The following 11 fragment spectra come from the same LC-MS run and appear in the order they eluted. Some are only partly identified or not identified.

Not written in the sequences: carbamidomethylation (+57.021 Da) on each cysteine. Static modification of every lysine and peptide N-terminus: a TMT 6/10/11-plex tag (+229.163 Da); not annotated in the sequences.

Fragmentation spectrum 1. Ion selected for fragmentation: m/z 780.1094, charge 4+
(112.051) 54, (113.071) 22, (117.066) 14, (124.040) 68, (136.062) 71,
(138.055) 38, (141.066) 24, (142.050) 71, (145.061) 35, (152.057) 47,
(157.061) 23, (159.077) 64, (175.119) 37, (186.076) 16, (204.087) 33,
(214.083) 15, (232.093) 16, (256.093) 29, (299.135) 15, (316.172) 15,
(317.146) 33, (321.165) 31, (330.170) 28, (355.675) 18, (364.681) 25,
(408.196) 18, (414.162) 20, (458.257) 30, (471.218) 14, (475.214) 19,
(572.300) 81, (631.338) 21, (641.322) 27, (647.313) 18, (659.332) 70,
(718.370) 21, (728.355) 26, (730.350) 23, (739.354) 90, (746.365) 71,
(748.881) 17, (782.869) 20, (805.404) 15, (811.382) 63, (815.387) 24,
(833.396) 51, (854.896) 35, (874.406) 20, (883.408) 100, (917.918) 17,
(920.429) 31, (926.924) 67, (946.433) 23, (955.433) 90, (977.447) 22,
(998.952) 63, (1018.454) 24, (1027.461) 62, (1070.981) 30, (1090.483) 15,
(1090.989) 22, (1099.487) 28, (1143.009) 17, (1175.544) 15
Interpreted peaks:
- internal SG-28, 117.066
- internal TG-18, 141.066
- internal SG, 145.061
- internal TG, 159.077
- y1, 175.119
- internal SSG-18, 214.083
- internal SSG, 232.093
- y10^3+, 321.165
- b4, 458.257
- b5, 572.300
- a6, 631.338
- b6-18, 641.322
- y14^2+, 647.313
- b6, 659.332
- a7, 718.370
- b7-18, 728.355
- y16-18^2+, 730.350
- y16^2+, 739.354
- b7, 746.365
- y17^2+, 782.869
- a8, 805.404
- y18^2+, 811.382
- b8-18, 815.387
- b8, 833.396
- y19^2+, 854.896
- y20-18^2+, 874.406
- y20^2+, 883.408
- y21-18^2+, 917.918
- b9, 920.429
- y21^2+, 926.924
- y22-18^2+, 946.433
- y22^2+, 955.433
- b10, 977.447
- y23^2+, 998.952
- y24-18^2+, 1018.454
- y24^2+, 1027.461
- y25^2+, 1070.981
- y26-18^2+, 1090.483
- y26-18^2+ isotope, 1090.989
- y26^2+, 1099.487
- y27^2+, 1143.009
- y13-17, 1175.544
Ranked matches:
* GGGGNSSSSGSGSGSGSGSPSTGSSGSSSSPGARR (prob. 0.99)
Monoisotopic mass: 3116.3790 Da
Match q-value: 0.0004
Species: Mus musculus
Measured neutral mass: 3116.408 Da
Residues the ladder does not order: G1-G4, P20-S21, T22-S25, G26-R34

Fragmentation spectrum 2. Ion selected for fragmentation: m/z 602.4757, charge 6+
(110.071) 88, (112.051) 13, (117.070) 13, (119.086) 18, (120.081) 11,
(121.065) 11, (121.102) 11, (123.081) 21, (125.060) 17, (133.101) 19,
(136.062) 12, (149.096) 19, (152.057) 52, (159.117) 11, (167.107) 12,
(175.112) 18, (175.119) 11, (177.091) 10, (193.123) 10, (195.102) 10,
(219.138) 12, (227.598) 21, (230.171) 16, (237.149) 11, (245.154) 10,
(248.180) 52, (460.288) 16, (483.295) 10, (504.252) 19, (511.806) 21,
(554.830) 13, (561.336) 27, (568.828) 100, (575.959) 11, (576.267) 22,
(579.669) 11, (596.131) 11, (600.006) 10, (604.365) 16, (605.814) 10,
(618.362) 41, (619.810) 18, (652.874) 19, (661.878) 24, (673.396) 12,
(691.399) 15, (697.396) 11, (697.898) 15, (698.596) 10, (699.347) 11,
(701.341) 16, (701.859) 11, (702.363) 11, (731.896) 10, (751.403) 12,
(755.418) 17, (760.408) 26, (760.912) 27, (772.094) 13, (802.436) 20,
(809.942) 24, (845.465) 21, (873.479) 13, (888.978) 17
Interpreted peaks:
- Imm-H, 110.071
- y1, 175.119
- intact tag, 230.171
- b3, 576.267
- y9^2+, 701.859
- y9^2+ isotope, 702.363
- b5, 802.436
Ranked matches:
* DACIIEKGEEHCGHLIEAHKECMR (prob. 0.60)
* something unlisted (prob. 0.40)
Measured neutral mass: 3608.811 Da

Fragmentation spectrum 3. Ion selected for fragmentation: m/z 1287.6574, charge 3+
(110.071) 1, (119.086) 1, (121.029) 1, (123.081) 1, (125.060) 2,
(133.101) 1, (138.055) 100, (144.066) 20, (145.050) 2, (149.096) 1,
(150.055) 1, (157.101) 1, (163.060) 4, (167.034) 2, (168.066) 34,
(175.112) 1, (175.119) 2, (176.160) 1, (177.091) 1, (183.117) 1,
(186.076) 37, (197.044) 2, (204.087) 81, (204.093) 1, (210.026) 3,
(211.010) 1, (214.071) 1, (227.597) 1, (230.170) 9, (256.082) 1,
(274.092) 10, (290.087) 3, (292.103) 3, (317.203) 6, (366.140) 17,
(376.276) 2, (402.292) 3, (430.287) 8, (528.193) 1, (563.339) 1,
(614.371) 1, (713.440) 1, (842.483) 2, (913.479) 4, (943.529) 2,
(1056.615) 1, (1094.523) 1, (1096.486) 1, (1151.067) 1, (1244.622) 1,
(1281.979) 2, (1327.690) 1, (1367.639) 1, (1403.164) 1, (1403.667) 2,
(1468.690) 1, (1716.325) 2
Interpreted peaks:
- y1, 175.119
- intact tag, 230.170
- b1, 317.203
- a2, 402.292
- b2, 430.287
- b4, 614.371
- b5, 713.440
- b6, 842.483
- y14^2+, 913.479
- b7, 943.529
- b8, 1056.615
- y17^2+, 1094.523
- y9, 1096.486
- y18^2+, 1151.067
- parent-17^3+, 1281.979
- y12, 1367.639
- y23^2+, 1403.164
- y23^2+ isotope, 1403.667
- y13, 1468.690
- y29^2+, 1716.325
Ranked matches:
* SLPSVETLGCTSVICSDKTGTLTTNQMSVCR (prob. 0.90)
Monoisotopic mass: 3859.9194 Da
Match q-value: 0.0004
Measured neutral mass: 3859.950 Da
Residues the ladder does not order: P3-S4, G9-V13, C15-D17, G20-L22, T23-C30

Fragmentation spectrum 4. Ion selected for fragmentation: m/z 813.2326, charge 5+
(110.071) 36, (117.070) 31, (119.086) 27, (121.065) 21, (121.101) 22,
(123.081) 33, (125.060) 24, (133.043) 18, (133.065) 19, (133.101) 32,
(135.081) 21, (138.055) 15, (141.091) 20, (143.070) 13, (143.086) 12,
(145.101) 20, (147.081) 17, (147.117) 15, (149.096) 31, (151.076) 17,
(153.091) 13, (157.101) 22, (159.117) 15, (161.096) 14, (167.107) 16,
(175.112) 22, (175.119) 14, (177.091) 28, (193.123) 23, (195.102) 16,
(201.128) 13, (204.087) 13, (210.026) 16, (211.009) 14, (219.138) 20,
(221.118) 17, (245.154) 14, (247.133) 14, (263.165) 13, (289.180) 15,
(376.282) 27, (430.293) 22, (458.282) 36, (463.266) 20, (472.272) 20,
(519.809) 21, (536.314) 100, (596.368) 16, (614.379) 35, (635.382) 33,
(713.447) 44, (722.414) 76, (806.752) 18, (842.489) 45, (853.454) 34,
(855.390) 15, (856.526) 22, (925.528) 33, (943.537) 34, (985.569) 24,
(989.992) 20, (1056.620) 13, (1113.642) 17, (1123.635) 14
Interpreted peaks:
- Imm-C(cam), 133.043
- y1, 376.282
- b2, 430.293
- y2, 536.314
- b4-18, 596.368
- b4, 614.379
- y3, 635.382
- b5, 713.447
- y4, 722.414
- b6, 842.489
- y5, 853.454
- b7-18, 925.528
- b7, 943.537
- b8, 1056.620
- b9, 1113.642
Ranked matches:
* SLPSVETLGCTSVICSDKTGTLTTNQMSVCK (prob. 0.90)
Monoisotopic mass: 4061.0762 Da
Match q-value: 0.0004
Species: Mus musculus
Measured neutral mass: 4061.127 Da
Residues the ladder does not order: S1-L2, P3-S4, C10-Q26

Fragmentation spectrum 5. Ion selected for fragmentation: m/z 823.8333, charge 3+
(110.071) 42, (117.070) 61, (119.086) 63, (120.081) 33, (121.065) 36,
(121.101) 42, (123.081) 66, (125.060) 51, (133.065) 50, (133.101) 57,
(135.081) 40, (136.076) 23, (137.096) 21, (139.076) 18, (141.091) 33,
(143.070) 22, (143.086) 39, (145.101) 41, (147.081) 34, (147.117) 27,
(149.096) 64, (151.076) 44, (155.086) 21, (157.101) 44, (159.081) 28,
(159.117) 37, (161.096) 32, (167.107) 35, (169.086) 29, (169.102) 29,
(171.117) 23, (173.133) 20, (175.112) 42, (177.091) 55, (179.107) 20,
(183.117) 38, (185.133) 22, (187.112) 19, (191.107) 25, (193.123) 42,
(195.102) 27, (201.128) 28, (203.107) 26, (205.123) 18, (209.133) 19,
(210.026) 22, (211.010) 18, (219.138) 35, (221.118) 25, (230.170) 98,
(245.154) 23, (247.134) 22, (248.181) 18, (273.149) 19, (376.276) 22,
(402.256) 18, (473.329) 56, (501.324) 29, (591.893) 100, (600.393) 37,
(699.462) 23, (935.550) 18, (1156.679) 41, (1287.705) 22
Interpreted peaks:
- intact tag, 230.170
- y1, 376.276
- b2, 402.256
- y2, 473.329
- b3, 501.324
- y8^2+, 591.893
- b4, 600.393
- b5, 699.462
- y15^2+, 935.550
- b11, 1287.705
Ranked matches:
* TAVVVGTVTDDVRILEVPK (prob. 0.90)
Monoisotopic mass: 2468.4620 Da
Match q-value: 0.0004
Species: Mus musculus
Measured neutral mass: 2468.478 Da
Residues the ladder does not order: T1-A2, G6-D11, V12-V17

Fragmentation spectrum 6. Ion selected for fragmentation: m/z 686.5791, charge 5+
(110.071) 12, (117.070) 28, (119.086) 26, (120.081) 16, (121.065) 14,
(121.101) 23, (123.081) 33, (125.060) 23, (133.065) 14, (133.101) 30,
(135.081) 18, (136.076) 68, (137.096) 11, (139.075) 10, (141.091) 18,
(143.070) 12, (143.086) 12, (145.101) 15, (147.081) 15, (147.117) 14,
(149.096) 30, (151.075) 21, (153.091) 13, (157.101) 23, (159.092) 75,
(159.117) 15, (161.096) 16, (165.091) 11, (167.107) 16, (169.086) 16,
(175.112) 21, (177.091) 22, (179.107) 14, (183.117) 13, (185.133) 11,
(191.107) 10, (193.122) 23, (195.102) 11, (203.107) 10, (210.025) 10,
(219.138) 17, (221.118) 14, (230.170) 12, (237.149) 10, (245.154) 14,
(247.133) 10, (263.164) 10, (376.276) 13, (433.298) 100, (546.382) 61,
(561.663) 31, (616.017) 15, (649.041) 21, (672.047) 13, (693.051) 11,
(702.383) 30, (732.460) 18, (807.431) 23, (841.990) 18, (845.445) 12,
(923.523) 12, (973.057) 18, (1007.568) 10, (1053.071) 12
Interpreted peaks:
- Imm-F, 120.081
- Imm-Y, 136.076
- Imm-W, 159.092
- intact tag, 230.170
- y1, 376.276
- y2, 433.298
- y3, 546.382
- b8^3+, 561.663
- b9^3+, 616.017
- b10^3+, 649.041
- b11^3+, 702.383
- y4, 732.460
- b14^3+, 807.431
- b8^2+, 841.990
- b15^3+, 845.445
- b9^2+, 923.523
- b10^2+, 973.057
- b11^2+, 1053.071
Ranked matches:
* DKFFKDVDYVCISDNYWLGK (prob. 0.99)
Monoisotopic mass: 3427.8298 Da
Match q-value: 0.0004
Species: Mus musculus
Measured neutral mass: 3427.859 Da
Residues the ladder does not order: D1-D8, I12-D14

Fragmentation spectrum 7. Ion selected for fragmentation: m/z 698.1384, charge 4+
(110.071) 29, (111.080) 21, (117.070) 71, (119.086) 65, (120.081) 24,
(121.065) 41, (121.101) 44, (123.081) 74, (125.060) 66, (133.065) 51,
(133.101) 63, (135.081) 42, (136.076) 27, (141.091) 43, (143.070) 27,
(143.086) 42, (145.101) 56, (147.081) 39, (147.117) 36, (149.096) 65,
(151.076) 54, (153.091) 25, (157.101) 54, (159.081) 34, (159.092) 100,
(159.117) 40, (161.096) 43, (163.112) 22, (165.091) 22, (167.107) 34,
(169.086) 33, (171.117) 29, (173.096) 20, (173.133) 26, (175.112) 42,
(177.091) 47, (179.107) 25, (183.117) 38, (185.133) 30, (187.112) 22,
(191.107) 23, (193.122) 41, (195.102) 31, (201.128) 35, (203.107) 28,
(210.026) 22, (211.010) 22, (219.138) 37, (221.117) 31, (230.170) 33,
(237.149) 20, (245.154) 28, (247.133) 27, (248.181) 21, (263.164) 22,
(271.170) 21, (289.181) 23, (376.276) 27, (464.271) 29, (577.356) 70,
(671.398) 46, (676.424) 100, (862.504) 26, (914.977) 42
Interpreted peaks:
- Imm-H, 110.071
- Imm-F, 120.081
- Imm-W, 159.092
- intact tag, 230.170
- y1, 376.276
- b2, 464.271
- b3, 577.356
- y9^2+, 671.398
- b4, 676.424
- b5, 862.504
- y13^2+, 914.977
Ranked matches:
* SFLVWVNEEDHLRVISMEK (prob. 0.90)
Monoisotopic mass: 2788.4988 Da
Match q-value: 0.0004
Species: Mus musculus
Measured neutral mass: 2788.524 Da
Residues the ladder does not order: S1-F2, N7-D10, H11-E18

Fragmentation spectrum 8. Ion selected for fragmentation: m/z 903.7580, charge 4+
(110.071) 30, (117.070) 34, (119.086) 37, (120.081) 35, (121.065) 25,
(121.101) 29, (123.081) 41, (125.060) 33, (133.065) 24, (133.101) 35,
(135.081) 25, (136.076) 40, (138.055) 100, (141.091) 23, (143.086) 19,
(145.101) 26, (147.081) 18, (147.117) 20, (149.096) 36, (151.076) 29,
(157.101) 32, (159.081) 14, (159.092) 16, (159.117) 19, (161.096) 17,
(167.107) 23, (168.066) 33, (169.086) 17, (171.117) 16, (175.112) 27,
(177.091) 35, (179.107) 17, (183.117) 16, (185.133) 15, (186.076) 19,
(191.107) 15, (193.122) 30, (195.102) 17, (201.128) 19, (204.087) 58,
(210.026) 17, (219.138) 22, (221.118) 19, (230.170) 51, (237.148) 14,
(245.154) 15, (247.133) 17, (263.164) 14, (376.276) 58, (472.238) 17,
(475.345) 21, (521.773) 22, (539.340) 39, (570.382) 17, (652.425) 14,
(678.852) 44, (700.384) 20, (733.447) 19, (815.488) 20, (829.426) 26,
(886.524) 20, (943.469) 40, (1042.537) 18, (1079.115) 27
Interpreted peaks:
- Imm-Y, 136.076
- intact tag, 230.170
- y1, 376.276
- y2, 539.340
- y3, 652.425
- b4, 700.384
- y4, 815.488
- b5, 829.426
- y5, 886.524
- b6, 943.469
- b7, 1042.537
- y14^2+, 1079.115
Ranked matches:
* VENQENVSNLVIDDTELKQVAYIYK (prob. 0.90)
Monoisotopic mass: 3610.9703 Da
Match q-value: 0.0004
Species: Mus musculus
Measured neutral mass: 3611.003 Da
Residues the ladder does not order: V1-Q4, S8-V11, I12-V20

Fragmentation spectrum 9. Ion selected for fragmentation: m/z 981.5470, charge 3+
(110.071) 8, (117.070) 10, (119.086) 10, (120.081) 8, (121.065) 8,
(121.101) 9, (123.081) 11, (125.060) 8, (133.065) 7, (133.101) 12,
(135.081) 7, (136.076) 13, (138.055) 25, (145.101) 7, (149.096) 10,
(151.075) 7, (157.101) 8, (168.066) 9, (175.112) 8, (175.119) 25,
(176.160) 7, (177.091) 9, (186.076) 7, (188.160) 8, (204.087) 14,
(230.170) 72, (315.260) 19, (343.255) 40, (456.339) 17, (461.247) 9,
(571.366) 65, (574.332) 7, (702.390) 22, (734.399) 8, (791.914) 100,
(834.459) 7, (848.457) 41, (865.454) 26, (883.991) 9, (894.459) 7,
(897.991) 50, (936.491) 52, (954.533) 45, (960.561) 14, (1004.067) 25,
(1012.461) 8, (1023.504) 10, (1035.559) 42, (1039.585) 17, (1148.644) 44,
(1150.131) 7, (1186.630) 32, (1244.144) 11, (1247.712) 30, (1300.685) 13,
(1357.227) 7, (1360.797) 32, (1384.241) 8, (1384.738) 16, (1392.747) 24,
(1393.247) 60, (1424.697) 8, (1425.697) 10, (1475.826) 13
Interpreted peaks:
- Imm-Y, 136.076
- y1, 175.119
- intact tag, 230.170
- a1, 315.260
- b1, 343.255
- b2, 456.339
- y4, 461.247
- b3, 571.366
- y5, 574.332
- y7, 702.390
- b8^2+, 734.399
- b9^2+, 791.914
- b10^2+, 848.457
- y8, 865.454
- b5, 894.459
- b11^2+, 897.991
- y9, 936.491
- b12^2+, 954.533
- y16^2+, 960.561
- b13^2+, 1004.067
- b6, 1023.504
- y10, 1035.559
- b14^2+, 1039.585
- y11, 1148.644
- y19^2+, 1186.630
- y20^2+, 1244.144
- y12, 1247.712
- y21^2+, 1300.685
- y13, 1360.797
- y14, 1475.826
Ranked matches:
* LLDYCESKDIVLVAYGALGTQR (prob. 0.99)
Monoisotopic mass: 2941.5989 Da
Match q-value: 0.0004
Species: Mus musculus
Measured neutral mass: 2941.619 Da
Residues the ladder does not order: Y4-C5, S7-K8, G16-A17, G19-Q21

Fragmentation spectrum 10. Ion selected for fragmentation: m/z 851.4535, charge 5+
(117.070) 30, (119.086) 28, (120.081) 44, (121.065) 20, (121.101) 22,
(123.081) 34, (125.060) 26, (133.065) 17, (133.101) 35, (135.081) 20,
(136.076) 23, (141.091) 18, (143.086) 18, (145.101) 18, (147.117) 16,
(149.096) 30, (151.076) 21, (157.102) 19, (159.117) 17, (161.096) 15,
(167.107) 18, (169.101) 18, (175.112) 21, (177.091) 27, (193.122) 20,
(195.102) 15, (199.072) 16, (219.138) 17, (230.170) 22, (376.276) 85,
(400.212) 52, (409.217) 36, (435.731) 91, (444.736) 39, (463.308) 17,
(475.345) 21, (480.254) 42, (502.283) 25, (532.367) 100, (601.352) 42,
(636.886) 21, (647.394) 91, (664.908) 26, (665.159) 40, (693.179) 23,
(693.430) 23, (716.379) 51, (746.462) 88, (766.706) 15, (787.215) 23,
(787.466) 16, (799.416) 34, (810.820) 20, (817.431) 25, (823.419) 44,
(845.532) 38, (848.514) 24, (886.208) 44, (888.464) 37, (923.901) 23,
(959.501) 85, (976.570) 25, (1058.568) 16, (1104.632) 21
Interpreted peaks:
- Imm-F, 120.081
- intact tag, 230.170
- y1, 376.276
- y2, 475.345
- b4, 502.283
- y3, 532.367
- b5, 601.352
- y4, 647.394
- b6, 716.379
- y5, 746.462
- b7-18, 799.416
- b7, 817.431
- y6, 845.532
- b8, 888.464
- b9, 959.501
- y7, 976.570
- b10, 1058.568
- y8, 1104.632
Ranked matches:
* GTGGVDTAAVGGVFDVSNADRLGFSEVELVQMVVDGVK (prob. 0.90)
Monoisotopic mass: 4252.2091 Da
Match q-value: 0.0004
Species: Mus musculus
Measured neutral mass: 4252.231 Da
Residues the ladder does not order: G1-G4, G11-V30

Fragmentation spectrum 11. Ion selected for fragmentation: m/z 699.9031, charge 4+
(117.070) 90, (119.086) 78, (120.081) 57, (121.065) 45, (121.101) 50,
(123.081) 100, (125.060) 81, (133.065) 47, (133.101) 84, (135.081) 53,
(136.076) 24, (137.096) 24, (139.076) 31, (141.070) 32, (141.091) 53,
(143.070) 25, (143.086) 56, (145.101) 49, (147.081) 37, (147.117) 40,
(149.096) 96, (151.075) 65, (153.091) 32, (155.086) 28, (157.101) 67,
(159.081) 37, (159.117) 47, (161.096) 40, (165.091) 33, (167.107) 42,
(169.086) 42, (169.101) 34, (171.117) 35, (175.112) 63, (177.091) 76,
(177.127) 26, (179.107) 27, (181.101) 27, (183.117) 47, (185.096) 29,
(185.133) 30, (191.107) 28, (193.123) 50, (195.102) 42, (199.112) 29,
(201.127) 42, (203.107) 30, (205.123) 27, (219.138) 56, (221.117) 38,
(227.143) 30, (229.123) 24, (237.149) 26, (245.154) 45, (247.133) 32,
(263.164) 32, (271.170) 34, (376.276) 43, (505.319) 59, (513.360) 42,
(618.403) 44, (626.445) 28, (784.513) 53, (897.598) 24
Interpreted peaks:
- Imm-F, 120.081
- Imm-Y, 136.076
- y1, 376.276
- y2, 505.319
- b3, 513.360
- y3, 618.403
- b4, 626.445
- b6, 784.513
- b7, 897.598
Ranked matches:
* VALITGITGQDGSYLAEFLLEK (prob. 0.90)
Monoisotopic mass: 2795.5726 Da
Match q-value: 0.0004
Species: Mus musculus
Measured neutral mass: 2795.583 Da
Residues the ladder does not order: V1-L3, T5-G6, T8-L19

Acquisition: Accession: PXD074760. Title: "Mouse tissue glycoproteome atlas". In terms of species, the sample is from Mus musculus. This study builds a tissue-resolved N-glycoproteome and proteome atlas of adult male and female C57BL/6N mice across 19 tissues to find sex-linked glycosylation differences. For each tissue, digests from five male and five female mice plus a pooled reference were TMT11plex-labelled, then analysed as HILIC-enriched glycopeptide and unenriched peptide fractions. The sample: strain: C57BL/6N; material: small intestine; extract: glycopeptide enriched (ZIC-HILIC); sex: 5 male and 5 female mice plus pooled reference in one TMT set. Protein digestion was performed with trypsin. These are HCD spectra acquired on Orbitrap Exploris 240.